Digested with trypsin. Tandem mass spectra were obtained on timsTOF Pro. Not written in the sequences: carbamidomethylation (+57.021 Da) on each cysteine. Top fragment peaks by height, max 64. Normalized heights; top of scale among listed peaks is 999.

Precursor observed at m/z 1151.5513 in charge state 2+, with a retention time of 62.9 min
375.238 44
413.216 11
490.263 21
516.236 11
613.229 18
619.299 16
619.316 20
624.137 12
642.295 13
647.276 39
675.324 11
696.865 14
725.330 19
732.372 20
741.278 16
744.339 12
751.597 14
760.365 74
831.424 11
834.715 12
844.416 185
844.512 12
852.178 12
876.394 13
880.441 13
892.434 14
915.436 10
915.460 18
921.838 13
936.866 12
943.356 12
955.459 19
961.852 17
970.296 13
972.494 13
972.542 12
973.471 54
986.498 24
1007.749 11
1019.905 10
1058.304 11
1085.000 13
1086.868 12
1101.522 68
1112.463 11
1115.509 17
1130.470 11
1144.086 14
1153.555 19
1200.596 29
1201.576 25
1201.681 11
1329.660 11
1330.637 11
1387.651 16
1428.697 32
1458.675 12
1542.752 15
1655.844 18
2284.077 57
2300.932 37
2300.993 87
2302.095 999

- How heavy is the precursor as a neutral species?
  The value is 2301.088 Da, the product of (m/z − 1.00728) and 2.

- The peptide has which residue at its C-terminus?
  Arginine, symbol R.

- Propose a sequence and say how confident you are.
  TQMTGQINVEVDAAPQEDLSR
Probability correct: 99%

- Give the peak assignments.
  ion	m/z
y3	375.238
GQIN internal	413.216
y4	490.263
y5	619.299
b6	647.276
a7	732.372
b7	760.365
y7	844.416
y16++	892.434
y8	915.460
b9-H2O	955.459
b9	973.471
y9	986.498
y10	1101.522
y11	1200.596
b11	1201.576
b13	1387.651
y13	1428.697
b14	1458.675
y14	1542.752
y15	1655.844
p	2302.095

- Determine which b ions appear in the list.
  b6, b7, b9, b11, b13 and b14.

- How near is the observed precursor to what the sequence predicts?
  The theoretical value, m/z 1151.5526, yields a relative error of -1.1 ppm.

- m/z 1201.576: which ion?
  The peak at m/z 1201.576 is b11: the first 11 residues (TQMTGQINVEV), charge 1+.

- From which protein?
  Keratin, type I cytoskeletal 13 (krt13, Q8JFQ6, Oncorhynchus mykiss), residues 264 to 284; number of other genes with the same peptide: 18.